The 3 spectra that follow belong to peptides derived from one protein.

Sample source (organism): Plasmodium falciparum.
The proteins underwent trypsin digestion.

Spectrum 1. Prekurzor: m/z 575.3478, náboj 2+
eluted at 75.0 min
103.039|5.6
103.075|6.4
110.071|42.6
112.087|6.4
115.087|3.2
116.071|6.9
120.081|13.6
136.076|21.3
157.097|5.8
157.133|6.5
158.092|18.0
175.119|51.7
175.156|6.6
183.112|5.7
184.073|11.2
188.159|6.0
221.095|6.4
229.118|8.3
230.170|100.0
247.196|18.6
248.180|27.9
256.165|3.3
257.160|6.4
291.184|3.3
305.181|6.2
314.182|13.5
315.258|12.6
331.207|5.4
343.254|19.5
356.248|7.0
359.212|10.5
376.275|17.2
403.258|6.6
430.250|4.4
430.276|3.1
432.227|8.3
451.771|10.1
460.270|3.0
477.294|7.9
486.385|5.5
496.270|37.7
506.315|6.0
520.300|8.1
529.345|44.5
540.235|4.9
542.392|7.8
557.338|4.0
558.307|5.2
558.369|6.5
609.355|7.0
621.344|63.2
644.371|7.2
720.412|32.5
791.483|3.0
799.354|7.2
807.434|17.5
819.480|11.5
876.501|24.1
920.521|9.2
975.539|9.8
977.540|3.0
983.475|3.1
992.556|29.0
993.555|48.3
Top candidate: (+229.16)-LYDVVGVR
Certainty: 0.99
Alternative assignments: n/a
Interpreted peaks:
* 230.170 = whole tag
* 621.344 = b3
* 175.119 = y1
* 529.345 = y5
* 720.412 = b4
* 876.501 = b6
* 136.076 = immonium Y
* 343.254 = b1
* 158.092 = y1-NH3
* 807.434 = y7
* 314.182 = y3-NH3
* 315.258 = a1
* 819.480 = b5
* 644.371 = y6
* 112.087 = immonium R-NH3
* 257.160 = y2-NH3
* 506.315 = b2
* 331.207 = y3
* 256.165 = internal-VVG
* 430.276 = y4
* 791.483 = a5

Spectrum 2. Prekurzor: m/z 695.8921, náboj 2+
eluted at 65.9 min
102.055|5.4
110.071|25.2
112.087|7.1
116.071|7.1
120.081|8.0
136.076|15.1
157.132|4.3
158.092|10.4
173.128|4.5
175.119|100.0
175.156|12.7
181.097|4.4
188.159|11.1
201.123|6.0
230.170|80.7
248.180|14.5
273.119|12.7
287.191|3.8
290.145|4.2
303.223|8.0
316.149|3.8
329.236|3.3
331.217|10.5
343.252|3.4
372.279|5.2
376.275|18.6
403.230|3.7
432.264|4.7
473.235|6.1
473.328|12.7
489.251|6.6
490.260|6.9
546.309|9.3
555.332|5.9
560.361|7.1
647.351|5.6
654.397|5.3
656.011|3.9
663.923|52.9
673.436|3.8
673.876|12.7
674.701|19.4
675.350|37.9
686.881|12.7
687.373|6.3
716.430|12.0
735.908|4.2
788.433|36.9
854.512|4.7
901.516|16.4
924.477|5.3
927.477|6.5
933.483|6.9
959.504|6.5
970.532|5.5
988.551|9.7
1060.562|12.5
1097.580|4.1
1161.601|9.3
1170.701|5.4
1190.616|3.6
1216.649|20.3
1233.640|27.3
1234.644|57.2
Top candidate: (+229.16)-TTNELISLDR
Certainty: 0.99
Alternative assignments: n/a
Interpreted peaks:
* 175.119 = y1
* 230.170 = whole tag
* 675.350 = b4
* 788.433 = b5
* 1216.649 = b9
* 901.516 = b6
* 273.119 = y2-NH3
* 686.881 = parent-H2O 2+
* 1060.562 = y9
* 716.430 = y6
* 331.217 = b1
* 158.092 = y1-NH3
* 988.551 = b7
* 546.309 = b3
* 303.223 = a1
* 112.087 = immonium R-NH3
* 490.260 = y4
* 687.373 = parent-NH3 2+
* 473.235 = y4-NH3
* 201.123 = internal-IS
* 647.351 = a4
* 970.532 = b7-H2O
* 102.055 = immonium E
* 432.264 = b2
* 173.128 = internal-IS-CO
* 290.145 = y2
* 316.149 = internal-SLD
* 403.230 = y3

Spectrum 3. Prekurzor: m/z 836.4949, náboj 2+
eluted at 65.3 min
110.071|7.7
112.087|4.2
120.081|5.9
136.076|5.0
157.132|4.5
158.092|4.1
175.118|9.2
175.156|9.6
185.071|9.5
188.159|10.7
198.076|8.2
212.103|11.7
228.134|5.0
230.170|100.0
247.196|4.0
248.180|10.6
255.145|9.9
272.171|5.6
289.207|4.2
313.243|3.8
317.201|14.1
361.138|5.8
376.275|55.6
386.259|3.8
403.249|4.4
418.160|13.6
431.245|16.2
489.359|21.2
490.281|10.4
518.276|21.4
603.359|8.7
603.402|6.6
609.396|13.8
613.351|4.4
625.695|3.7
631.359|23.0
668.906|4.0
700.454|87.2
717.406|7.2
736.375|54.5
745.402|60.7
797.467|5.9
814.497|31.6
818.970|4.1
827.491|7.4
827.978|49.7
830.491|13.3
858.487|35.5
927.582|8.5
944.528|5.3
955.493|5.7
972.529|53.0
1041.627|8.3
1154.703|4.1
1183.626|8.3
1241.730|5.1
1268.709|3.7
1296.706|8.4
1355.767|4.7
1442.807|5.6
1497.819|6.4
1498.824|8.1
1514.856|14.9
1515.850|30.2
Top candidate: (+229.16)-SNSLNINPNIK(+229.16)
Certainty: 0.99
Alternative assignments: n/a
Interpreted peaks:
* 230.170 = whole tag
* 700.454 = y4
* 745.402 = b5
* 376.275 = y1
* 972.529 = b7
* 827.978 = parent-NH3 2+
* 858.487 = b6
* 814.497 = y5
* 631.359 = b4
* 518.276 = b3
* 489.359 = y2
* 431.245 = b2
* 317.201 = b1
* 830.491 = a6
* 212.103 = internal-NP
* 490.281 = a3
* 927.582 = y6
* 1296.706 = b10
* 1183.626 = b9
* 1041.627 = y7
* 827.491 = parent-H2O 2+
* 717.406 = a5
* 603.402 = y3
* 797.467 = y5-NH3
* 955.493 = b7-NH3
* 944.528 = a7
* 1241.730 = y9
* 228.134 = internal-LN
* 613.351 = b4-H2O
* 403.249 = a2
* 289.207 = a1
* 1154.703 = y8
* 1268.709 = a10

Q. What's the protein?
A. VPS13 domain-containing protein, putative (PF3D7_1346400, C0H5H6).